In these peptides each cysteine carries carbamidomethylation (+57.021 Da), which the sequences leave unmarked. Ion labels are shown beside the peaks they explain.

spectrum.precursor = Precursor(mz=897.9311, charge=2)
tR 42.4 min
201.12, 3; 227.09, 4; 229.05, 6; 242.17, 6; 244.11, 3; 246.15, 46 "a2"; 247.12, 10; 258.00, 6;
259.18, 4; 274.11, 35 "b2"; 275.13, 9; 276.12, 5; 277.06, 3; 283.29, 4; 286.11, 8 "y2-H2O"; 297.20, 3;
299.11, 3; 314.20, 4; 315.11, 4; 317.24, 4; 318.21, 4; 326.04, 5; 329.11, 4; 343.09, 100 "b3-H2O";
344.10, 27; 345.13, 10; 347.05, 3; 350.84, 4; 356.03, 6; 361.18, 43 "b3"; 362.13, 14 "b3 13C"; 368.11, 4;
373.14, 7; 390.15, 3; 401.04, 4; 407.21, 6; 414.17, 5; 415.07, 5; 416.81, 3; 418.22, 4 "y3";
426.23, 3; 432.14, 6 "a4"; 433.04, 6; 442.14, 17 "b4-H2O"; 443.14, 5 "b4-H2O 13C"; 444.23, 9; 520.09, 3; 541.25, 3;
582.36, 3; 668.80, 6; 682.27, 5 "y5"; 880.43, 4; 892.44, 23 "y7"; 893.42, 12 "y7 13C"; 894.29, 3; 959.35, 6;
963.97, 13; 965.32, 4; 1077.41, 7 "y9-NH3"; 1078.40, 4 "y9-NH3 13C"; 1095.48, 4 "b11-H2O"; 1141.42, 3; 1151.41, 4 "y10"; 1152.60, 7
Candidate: CLSVPSGMAPITYNER
Match probability: 0.99
Monoisotopic mass: 1793.8440 Da; Matched intensity: 57%; Bonds covered: 6 of 15; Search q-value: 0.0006; Taxon: Bacillus subtilis; Measured neutral mass: 1793.848 Da; Stretches of unproven order: C1-L2, V4-S6, G7-A9, P10-I11, T12-Y13, N14-R16

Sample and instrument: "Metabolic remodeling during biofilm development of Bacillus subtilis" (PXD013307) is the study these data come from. The sample was prepared from Bacillus subtilis subsp. subtilis NCIB 3610 = ATCC 6051 = DSM 10. Sample details: strain: NCIB 3610; material: pellicle biofilm cells; time: 28 h. Digestion: trypsin. Fragmentation type: HCD. Expect fragment mass errors of up to 0.5 m/z.